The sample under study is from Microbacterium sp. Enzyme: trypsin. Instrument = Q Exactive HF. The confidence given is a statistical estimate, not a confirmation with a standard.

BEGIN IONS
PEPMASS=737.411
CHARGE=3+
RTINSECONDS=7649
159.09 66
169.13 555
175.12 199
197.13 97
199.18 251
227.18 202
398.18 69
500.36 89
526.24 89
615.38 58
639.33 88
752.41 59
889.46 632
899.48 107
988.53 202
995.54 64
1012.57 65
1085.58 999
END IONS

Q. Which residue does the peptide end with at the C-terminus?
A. The residue is arginine (R).

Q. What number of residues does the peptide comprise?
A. 19 amino acid residues.

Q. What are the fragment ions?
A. 175.12 y1, 500.36 y4, 615.38 y5, 889.46 y8, 988.53 y9, 1085.58 y10, 227.18 b2, 899.48 b7, 1012.57 b8, 995.54 b8-17, 199.18 a2, 169.13 internal PV-28, 197.13 internal PV, 398.18 internal PNW, 526.24 internal PNWQ, 752.41 internal PNWQLL, 159.09 imm(W)

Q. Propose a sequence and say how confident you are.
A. LLFPNWQLLPVGGC[Carbamidomethyl]DLVIR (confident, 99%)